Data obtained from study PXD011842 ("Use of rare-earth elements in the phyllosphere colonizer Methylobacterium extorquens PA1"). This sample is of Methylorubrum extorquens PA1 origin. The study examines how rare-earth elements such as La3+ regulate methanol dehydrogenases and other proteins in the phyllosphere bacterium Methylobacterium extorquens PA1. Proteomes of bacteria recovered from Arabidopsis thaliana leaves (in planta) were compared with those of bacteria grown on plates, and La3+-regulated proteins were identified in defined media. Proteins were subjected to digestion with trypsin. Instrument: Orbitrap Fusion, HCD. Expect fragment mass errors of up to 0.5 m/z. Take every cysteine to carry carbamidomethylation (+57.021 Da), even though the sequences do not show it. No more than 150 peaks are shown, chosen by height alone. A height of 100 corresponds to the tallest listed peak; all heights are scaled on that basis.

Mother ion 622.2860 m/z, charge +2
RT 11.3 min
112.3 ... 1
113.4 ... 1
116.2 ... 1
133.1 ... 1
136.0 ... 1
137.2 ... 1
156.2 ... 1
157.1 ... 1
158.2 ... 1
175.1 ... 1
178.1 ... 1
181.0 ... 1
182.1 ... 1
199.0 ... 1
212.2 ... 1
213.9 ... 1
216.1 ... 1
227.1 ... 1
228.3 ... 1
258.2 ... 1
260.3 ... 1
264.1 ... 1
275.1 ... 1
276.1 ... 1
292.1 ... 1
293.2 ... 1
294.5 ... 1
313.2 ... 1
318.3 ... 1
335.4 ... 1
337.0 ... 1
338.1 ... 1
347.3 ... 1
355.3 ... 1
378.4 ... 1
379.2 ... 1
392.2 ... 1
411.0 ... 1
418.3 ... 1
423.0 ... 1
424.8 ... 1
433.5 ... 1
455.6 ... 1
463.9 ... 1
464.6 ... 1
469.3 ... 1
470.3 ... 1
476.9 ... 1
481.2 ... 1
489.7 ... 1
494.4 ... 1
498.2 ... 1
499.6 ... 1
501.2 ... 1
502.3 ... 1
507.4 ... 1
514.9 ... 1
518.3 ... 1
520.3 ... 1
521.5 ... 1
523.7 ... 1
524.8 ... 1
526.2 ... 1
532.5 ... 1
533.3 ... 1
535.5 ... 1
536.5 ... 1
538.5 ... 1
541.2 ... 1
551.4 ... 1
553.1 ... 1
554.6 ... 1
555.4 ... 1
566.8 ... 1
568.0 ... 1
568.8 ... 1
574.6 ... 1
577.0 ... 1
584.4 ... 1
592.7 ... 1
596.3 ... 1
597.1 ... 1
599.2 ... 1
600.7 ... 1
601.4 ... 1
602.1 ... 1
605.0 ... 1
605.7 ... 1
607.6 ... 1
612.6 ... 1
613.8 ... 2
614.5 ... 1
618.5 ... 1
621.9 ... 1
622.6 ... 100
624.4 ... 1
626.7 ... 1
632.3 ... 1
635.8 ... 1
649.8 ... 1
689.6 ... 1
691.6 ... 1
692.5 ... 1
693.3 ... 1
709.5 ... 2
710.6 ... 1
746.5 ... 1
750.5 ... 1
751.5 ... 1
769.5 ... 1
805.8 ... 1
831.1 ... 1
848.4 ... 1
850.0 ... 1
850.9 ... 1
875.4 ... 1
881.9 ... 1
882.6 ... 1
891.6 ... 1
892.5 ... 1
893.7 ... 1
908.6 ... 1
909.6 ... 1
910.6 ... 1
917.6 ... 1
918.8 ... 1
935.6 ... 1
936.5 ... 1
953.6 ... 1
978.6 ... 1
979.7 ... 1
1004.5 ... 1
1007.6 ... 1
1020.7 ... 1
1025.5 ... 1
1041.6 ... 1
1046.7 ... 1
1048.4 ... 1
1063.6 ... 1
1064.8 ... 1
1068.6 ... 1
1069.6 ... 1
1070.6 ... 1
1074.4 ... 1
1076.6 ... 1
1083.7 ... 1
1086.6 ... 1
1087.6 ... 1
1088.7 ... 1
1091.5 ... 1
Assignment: YQSRPGGYCR
Match confidence: very high, 99%
Elemental formula: C52H78N18O16S
Precursor error: +0.8 ppm
Explained intensity: 8%
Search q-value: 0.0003
Source protein: Large ribosomal subunit protein bL17 (rplQ, A9W4R4)
Taxon: Methylorubrum extorquens
Order not shown by the fragments: Y1-Q2, P5-G6
Marked peaks: 175.1 is y1, 275.1 is b2-NH3, 292.1 is b2, 318.3 is y2-NH3, 355.3 is y6^2, 379.2 is b3, 476.9 is y8^2, 507.4 is a4, 518.3 is b4-NH3, 535.5 is b4, 536.5 is b4 M+1, 613.8 is precursor-H2O^2, 614.5 is b5-H2O, 689.6 is b6, 709.5 is y6, 710.6 is y6 M+1, 746.5 is b7, 848.4 is y7-NH3, 892.5 is b8-NH3, 893.7 is b8-NH3 M+1, 909.6 is b8, 910.6 is b8 M+1, 1041.6 is a9, 1063.6 is y9-NH3, 1069.6 is b9, 1070.6 is b9 M+1